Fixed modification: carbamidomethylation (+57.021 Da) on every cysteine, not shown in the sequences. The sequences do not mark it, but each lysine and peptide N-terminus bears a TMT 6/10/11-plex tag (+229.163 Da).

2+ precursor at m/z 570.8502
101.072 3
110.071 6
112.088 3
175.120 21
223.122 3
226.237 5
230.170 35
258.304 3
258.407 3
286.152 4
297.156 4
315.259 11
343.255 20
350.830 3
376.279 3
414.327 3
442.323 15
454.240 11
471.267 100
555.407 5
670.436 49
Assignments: 175.120 y1, 471.267 y4, 343.255 b1, 442.323 b2, 555.407 b3, 670.436 b4, 286.152 y2-NH3, 454.240 y4-NH3, 315.259 a1, 414.327 a2, 297.156 PAQ internal, 101.072 Imm-Q, 112.088 Imm-R-NH3, 230.170 whole tag
Hits:
1. LVLDPAQR - 98%
Calculated mass: 1139.6865 Da | Explained intensity: 92% | Protein match: Cyclin-dependent kinase 9 (CDK9, P50750) | Taxon: Homo sapiens | Stretches of unproven order: P5-Q7

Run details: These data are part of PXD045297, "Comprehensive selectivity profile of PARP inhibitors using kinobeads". The sample comes from Homo sapiens. Conditions of this sample: material: lysate mix of HEK293, K-562, HepG2 cells and placenta; method: kinobeads pull-down, TMT labelled. The proteins had been digested by trypsin.